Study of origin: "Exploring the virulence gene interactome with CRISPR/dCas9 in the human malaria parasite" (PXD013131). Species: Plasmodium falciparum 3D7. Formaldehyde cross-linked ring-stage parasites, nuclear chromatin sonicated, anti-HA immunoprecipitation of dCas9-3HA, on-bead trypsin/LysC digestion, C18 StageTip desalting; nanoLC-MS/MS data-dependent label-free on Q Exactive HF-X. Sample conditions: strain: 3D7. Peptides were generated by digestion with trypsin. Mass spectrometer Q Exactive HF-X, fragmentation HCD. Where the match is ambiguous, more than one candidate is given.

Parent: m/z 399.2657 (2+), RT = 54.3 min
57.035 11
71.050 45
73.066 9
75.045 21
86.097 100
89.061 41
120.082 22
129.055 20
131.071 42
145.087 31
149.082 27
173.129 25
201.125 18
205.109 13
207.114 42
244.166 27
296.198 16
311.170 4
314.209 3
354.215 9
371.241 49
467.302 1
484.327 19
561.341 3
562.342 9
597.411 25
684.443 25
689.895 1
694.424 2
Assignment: LSLIPVR, probability 98%
Modifications: none | Matched intensity: 44% | Bonds covered: 4 of 6 | Protein: Small ribosomal subunit protein uS5 (PF3D7_1447000, Q8IL02) | Protein positions: 146-152 | Species: Plasmodium falciparum | Order not shown by the fragments: P5-R7
Assignments: 86.097 [imm. L/I] | 371.241 [y3] | 173.129 [a2] | 597.411 [y5] | 684.443 [y6] | 484.327 [y4] | 201.125 [b2] | 296.198 [b3-H2O] | 354.215 [y3-NH3] | 314.209 [b3] | 467.302 [y4-NH3]